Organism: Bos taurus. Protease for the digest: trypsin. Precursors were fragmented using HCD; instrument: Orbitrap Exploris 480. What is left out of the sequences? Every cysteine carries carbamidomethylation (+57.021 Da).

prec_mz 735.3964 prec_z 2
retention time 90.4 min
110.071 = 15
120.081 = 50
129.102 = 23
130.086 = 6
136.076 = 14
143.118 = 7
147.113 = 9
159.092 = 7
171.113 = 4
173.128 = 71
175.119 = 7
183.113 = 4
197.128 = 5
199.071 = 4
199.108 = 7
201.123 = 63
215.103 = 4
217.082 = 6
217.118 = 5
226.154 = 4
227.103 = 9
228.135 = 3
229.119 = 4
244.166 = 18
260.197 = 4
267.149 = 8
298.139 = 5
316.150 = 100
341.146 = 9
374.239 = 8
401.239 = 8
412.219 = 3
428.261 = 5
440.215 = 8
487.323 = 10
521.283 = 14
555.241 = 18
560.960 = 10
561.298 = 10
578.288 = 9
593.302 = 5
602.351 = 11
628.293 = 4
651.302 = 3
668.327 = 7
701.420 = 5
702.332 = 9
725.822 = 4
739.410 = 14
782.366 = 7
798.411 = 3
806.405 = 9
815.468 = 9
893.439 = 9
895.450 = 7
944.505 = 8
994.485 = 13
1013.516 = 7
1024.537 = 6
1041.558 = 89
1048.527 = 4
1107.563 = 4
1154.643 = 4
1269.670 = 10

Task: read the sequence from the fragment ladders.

Neutral mass 1468.778 Da (precursor m/z 735.3964, 2+).

y-ion series, C-terminus onward, starting at 19.018 (water plus a proton):
y1 147.113: +128.095 = K
y2 260.197: +113.084 = L/I
y3 374.239: +114.042 = N
y4 487.323: +113.084 = L/I
y5 602.351: +115.028 = D
y6 701.420: +99.069 = V
y7 815.468: +114.048 = N
y8 944.505: +129.037 = E
y9 1041.558: +97.053 = P
y10 1154.643: +113.085 = L/I
y11 1269.670: +115.027 = D
From the final y ion to the whole peptide (MH+): 200.12 = a gap consistent with L/I + S, or T + V

With a proton (1.007) as the starting point, the b ladder from the N-terminus reads:
b2 201.123: +200.116 = a gap consistent with L/I + S, or T + V
b3 316.150: +115.027 = D

Result: [200.116]DLPENVDLNLK, incomplete where a mass is shown. L is written for L/I.

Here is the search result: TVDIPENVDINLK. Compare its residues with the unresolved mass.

200.116 Da is TV, whose residues add up to 200.116.
Peptide mass: 1468.777 Da (calculated).

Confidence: 99%
Peak annotations:
| m/z | ion |
|---|---|
| 147.113 | y1 |
| 260.197 | y2 |
| 374.239 | y3 |
| 487.323 | y4 |
| 602.351 | y5 |
| 701.420 | y6 |
| 815.468 | y7 |
| 944.505 | y8 |
| 1041.558 | y9 |
| 521.283 | y9^2 |
| 1154.643 | y10 |
| 1269.670 | y11 |
| 201.123 | b2 |
| 316.150 | b3 |
| 129.102 | y1-H2O |
| 130.086 | y1-NH3 |
| 1024.537 | y9-NH3 |
| 183.113 | b2-H2O |
| 298.139 | b3-H2O |
| 173.128 | a2 |
| 199.108 | int(PE-CO) |
| 215.103 | int(VD) |
| 227.103 | int(PE) |
| 228.135 | int(IN) |
| 229.119 | int(DI) |
| 341.146 | int(PEN) |
| 440.215 | int(PENV) |
| 555.241 | int(PENVD) |
| 668.327 | int(PENVDI) |